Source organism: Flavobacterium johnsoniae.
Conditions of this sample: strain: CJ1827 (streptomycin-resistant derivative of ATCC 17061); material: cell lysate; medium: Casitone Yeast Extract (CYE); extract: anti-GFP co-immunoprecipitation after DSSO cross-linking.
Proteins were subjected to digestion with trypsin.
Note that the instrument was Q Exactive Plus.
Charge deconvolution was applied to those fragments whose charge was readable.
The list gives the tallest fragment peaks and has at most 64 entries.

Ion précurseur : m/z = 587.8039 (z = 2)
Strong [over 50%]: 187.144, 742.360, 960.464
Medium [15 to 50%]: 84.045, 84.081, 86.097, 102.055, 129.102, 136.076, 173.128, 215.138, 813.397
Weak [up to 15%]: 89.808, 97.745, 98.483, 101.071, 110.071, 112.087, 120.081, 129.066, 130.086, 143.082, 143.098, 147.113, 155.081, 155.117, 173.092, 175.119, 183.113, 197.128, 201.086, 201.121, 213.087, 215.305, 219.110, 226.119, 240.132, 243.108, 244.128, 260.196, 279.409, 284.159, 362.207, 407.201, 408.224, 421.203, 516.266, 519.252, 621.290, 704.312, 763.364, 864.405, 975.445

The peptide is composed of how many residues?
10 residues.

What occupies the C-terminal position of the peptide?
R (arginine).

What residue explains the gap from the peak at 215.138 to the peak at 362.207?
The step is 147.069; phenylalanine (F) has residue mass 147.068 and matches it.

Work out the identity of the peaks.
y1 175.119 | y4 516.266 | y6 742.360 | y7 813.397 | y7²⁺ 407.201 | y8 960.464 | b2 215.138 | b3 362.207 | b2-H2O 197.128 | a2 187.144 | internal-FA 219.110 | E-H2O immonium 84.045 | L/I immonium 86.097 | E immonium 102.055 | H immonium 110.071 | R-NH3 immonium 112.087 | F immonium 120.081

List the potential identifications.
TIFAPEHGFR (99%)

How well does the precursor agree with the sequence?
Error in ppm: +0.1 (calculated m/z 587.8038).

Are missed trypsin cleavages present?
Zero.

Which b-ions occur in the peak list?
b2 and b3.